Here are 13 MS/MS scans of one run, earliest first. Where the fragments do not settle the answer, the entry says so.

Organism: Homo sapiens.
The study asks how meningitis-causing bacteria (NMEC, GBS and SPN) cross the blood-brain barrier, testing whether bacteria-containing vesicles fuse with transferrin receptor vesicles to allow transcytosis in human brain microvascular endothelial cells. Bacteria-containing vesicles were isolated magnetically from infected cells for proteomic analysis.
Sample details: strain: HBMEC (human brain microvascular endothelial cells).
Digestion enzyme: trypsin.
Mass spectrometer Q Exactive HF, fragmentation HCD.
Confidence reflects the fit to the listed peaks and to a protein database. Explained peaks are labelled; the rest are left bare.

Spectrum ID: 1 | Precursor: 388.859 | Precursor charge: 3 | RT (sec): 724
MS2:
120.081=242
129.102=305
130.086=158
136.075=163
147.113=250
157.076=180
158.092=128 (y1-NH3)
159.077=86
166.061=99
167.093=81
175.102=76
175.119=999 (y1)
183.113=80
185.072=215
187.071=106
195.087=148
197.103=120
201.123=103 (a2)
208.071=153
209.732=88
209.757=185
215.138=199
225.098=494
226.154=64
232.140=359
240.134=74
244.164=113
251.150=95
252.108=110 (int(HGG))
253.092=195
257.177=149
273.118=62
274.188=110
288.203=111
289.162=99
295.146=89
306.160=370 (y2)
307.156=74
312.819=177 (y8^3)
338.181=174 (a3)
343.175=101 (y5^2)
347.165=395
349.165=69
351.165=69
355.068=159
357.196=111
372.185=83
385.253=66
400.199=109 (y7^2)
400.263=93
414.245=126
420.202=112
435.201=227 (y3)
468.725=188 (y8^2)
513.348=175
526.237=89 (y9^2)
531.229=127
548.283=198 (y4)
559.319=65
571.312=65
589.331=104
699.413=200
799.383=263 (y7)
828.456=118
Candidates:
- LDHGGHLEMR [0.99]
Modifications: none | Formula: C48H77N17O15S | Backbone bonds with an ion: 8 of 9 | From protein: Solute carrier family 38 member 10 (SLC38A10, Q9HBR0)
Probably co-isolated: SHLEGELRPK (3+, m/z 389.22): 147.113 (y1) | 225.098 (b2) | 244.164 (y2) | 400.263 (y3) | 513.348 (y4) | 699.413 (y6) | 828.456 (y7)

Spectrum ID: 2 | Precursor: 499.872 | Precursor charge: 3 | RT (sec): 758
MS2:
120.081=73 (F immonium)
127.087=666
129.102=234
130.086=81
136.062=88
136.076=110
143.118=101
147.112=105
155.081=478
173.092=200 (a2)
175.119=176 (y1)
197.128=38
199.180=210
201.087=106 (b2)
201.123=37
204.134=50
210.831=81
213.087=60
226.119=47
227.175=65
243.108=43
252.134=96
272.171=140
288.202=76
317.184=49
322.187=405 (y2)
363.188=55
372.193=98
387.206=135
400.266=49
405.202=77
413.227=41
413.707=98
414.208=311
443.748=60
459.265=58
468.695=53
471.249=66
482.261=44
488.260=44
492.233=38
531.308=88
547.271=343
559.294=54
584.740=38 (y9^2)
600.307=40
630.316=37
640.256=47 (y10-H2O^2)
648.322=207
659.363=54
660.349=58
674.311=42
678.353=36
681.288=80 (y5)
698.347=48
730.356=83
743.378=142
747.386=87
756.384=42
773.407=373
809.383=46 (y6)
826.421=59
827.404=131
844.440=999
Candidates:
- AEEDEDKEDDFR [0.90]
Modifications: none | Formula: C60H88N16O29 | Backbone bonds with an ion: 6 of 11 | From protein: Palmitoyltransferase ZDHHC5 (ZDHHC5, Q9C0B5)

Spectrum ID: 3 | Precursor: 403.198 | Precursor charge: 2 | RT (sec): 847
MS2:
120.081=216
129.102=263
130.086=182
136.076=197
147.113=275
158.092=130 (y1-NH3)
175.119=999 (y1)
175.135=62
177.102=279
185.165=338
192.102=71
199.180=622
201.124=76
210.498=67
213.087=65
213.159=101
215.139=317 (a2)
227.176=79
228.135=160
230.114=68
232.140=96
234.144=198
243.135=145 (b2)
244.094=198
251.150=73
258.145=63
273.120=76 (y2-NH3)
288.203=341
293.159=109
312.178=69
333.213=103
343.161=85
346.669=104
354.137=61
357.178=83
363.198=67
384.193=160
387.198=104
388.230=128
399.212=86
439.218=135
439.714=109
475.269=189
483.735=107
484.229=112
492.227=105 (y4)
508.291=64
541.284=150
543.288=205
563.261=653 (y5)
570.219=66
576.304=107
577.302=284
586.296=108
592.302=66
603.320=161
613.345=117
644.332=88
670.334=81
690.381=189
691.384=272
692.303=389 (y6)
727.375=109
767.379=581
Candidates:
- IEAAMDR [0.95]
Modifications: none | Formula: C32H56N10O12S | Backbone bonds with an ion: 4 of 6 | From protein: Afadin (AFDN, P55196)

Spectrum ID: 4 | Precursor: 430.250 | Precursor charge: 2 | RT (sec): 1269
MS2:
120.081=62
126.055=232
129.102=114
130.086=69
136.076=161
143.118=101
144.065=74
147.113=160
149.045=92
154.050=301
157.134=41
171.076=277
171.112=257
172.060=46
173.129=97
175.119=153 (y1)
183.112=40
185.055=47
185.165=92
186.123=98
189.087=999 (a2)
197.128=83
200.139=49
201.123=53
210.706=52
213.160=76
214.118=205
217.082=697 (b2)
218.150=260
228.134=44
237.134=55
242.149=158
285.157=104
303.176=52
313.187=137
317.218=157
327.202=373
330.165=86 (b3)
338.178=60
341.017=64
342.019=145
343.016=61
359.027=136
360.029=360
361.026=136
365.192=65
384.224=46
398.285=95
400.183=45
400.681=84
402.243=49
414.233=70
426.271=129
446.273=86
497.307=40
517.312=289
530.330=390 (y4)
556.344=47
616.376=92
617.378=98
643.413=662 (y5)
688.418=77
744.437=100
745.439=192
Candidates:
- ESLILER [0.60]
- ISELIER [0.25]
Different peptides fit this precursor.

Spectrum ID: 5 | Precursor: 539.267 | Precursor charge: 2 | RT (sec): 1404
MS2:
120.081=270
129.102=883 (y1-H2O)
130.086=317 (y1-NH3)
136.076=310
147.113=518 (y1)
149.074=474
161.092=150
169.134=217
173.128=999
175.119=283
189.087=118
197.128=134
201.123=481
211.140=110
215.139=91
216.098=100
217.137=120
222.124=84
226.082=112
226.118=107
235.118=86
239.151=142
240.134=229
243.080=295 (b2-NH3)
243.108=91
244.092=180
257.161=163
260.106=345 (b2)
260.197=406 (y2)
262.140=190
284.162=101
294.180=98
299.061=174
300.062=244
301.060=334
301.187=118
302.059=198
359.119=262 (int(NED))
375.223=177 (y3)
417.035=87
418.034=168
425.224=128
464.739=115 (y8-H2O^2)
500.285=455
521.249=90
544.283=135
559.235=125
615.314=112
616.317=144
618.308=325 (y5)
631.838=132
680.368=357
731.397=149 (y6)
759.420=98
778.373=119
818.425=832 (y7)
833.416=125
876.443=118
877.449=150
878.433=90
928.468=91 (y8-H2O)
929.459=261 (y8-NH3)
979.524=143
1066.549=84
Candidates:
- MQSINEDLK [0.99]
Modifications: none | Formula: C44H76N12O17S | Backbone bonds with an ion: 6 of 8 | From protein: Activating signal cointegrator 1 complex subunit 3 (ASCC3, Q8N3C0)

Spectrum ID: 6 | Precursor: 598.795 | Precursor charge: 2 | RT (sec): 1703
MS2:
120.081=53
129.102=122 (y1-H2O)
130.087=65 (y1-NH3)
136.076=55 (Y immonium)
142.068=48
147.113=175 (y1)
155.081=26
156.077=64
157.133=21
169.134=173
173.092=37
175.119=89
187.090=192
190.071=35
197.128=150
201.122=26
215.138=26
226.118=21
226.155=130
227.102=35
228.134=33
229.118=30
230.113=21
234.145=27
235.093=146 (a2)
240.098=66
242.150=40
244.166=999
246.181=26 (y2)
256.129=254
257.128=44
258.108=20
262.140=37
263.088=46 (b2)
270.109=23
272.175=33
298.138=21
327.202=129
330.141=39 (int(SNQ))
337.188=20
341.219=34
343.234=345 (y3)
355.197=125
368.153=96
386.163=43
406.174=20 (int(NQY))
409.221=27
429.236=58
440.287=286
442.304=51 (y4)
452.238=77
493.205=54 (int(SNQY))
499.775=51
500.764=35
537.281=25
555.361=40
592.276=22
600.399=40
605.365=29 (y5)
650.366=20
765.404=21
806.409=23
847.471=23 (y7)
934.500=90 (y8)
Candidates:
- MMSNQYVPVK [0.99]
Modifications: none | Formula: C52H85N13O15S2 | Backbone bonds with an ion: 7 of 9 | From protein: Uveal autoantigen with coiled-coil domains and ankyrin repeats (UACA, Q9BZF9)

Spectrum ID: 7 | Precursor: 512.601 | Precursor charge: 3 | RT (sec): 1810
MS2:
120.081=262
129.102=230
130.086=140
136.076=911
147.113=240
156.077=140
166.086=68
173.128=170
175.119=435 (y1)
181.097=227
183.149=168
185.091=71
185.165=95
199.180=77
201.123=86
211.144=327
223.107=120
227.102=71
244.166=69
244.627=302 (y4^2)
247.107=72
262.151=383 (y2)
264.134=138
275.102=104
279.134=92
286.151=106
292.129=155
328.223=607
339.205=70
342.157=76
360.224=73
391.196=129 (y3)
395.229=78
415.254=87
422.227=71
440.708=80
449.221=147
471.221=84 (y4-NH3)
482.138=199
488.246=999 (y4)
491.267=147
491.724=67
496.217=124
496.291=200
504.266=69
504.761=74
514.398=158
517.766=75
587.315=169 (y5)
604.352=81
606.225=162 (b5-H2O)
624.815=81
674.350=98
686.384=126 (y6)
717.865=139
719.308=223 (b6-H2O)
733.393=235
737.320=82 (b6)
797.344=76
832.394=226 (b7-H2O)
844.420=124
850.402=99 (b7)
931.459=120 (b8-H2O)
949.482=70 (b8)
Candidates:
- ENENHLLVVPESR [0.99]
Modifications: none | Formula: C65H106N20O23 | Backbone bonds with an ion: 7 of 12

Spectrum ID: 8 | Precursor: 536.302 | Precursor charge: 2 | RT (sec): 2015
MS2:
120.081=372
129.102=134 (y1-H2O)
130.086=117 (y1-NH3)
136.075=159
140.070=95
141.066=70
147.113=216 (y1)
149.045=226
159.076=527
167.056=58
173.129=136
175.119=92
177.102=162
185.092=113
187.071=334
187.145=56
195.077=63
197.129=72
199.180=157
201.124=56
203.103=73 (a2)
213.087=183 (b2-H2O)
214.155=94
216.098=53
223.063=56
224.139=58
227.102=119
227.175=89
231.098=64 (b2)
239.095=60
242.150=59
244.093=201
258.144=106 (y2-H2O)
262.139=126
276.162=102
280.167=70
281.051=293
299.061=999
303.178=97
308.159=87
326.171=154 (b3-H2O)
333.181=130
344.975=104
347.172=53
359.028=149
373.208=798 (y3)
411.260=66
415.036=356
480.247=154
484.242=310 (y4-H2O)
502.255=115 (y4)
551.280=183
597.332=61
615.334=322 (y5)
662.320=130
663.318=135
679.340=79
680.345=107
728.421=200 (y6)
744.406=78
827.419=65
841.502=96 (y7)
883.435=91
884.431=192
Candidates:
- ETLIIEPEK [0.99]
Modifications: none | Formula: C48H82N10O17 | Backbone bonds with an ion: 6 of 8 | From protein: Protein phosphatase 1 regulatory subunit 12A (PPP1R12A, O14974)

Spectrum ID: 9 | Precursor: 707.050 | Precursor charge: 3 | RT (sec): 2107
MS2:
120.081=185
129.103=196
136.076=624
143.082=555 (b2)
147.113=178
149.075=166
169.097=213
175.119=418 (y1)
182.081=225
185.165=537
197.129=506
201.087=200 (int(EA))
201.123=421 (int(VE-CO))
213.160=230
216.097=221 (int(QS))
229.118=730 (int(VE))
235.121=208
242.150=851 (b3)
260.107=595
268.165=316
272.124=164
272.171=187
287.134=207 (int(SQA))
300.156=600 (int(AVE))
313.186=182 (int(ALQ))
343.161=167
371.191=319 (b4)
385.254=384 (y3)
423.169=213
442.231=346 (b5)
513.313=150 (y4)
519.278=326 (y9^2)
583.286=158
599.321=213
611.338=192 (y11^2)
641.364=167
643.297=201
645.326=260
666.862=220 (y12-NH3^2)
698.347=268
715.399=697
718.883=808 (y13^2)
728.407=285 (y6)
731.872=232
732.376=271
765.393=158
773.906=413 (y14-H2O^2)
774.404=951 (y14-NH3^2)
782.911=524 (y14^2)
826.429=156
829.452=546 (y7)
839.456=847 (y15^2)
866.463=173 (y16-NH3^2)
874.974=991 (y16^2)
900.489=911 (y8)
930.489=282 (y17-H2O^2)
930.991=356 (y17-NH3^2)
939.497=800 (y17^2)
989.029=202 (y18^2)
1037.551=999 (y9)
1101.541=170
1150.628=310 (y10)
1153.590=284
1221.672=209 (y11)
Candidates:
- AAVEALQSQALHATSQQPLR [0.99]
Modifications: none | Formula: C90H151N29O30 | Backbone bonds with an ion: 15 of 19 | From protein: Septin-8 (SEPTIN8, Q92599)

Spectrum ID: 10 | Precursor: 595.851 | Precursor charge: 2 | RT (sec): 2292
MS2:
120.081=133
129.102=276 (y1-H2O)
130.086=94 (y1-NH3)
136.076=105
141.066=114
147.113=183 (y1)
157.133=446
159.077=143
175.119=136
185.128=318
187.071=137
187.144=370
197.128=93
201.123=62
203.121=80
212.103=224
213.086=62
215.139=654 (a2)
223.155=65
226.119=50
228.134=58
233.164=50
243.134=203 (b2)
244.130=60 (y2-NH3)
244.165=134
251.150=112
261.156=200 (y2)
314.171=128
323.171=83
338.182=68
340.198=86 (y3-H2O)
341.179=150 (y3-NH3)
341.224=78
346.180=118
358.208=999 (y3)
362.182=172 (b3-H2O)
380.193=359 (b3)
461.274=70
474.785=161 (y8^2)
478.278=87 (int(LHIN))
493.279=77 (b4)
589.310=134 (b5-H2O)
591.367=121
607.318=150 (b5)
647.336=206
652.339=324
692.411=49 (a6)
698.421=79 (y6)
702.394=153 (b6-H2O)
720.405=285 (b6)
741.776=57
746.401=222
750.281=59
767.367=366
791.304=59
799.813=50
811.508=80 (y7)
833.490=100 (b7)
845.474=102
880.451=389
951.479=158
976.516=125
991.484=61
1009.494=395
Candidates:
- ELHINLIPNK [0.99]
Modifications: none | Formula: C54H91N15O15 | Backbone bonds with an ion: 8 of 9

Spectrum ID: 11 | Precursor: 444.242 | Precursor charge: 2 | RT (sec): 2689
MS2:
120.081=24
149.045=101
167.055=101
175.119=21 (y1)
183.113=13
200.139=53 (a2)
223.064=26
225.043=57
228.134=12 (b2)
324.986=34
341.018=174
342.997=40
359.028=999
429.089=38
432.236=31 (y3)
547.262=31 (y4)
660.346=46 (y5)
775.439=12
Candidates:
- NLLDAWR [0.90]
Modifications: none | Formula: C40H62N12O11 | Backbone bonds with an ion: 4 of 6

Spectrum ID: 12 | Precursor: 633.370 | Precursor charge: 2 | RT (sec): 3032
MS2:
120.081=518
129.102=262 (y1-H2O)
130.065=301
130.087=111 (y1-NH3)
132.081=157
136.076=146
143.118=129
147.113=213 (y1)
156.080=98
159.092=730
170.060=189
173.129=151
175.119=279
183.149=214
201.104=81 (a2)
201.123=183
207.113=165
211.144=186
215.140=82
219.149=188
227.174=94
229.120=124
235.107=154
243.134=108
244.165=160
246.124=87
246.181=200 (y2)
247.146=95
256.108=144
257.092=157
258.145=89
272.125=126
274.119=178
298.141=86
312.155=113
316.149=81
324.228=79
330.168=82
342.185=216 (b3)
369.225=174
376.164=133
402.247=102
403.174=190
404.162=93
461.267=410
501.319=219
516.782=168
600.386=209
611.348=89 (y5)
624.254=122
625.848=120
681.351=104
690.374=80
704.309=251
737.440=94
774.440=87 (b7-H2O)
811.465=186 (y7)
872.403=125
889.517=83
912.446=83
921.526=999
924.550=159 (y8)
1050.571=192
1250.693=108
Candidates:
- MPLLSLHLDVK [0.90]
Modifications: none | Formula: C58H100N14O15S | Backbone bonds with an ion: 5 of 10 | From protein: COMM domain-containing protein 8 (COMMD8, Q9NX08)

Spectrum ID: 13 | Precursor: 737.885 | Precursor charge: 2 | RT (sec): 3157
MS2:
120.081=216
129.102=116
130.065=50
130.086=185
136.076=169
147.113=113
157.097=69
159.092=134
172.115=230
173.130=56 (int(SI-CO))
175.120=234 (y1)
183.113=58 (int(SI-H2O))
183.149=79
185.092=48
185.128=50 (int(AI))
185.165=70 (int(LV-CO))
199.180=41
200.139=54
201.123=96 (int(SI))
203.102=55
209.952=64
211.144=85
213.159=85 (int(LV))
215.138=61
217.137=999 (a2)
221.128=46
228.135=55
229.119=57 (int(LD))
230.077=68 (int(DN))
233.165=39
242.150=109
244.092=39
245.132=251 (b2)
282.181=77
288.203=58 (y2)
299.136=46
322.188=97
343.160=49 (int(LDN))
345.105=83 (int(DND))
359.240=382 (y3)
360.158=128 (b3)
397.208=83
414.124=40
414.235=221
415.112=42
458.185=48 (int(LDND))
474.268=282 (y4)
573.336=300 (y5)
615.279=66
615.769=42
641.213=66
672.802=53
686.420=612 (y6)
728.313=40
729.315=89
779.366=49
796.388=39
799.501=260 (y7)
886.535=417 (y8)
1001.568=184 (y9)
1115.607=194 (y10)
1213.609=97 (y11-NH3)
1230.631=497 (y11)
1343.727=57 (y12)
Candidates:
- MLDNDSILVDAIR [0.99]
Modifications: none | Formula: C62H107N17O22S | Backbone bonds with an ion: 12 of 12 | From protein: CCR4-NOT transcription complex subunit 3 (CNOT3, O75175)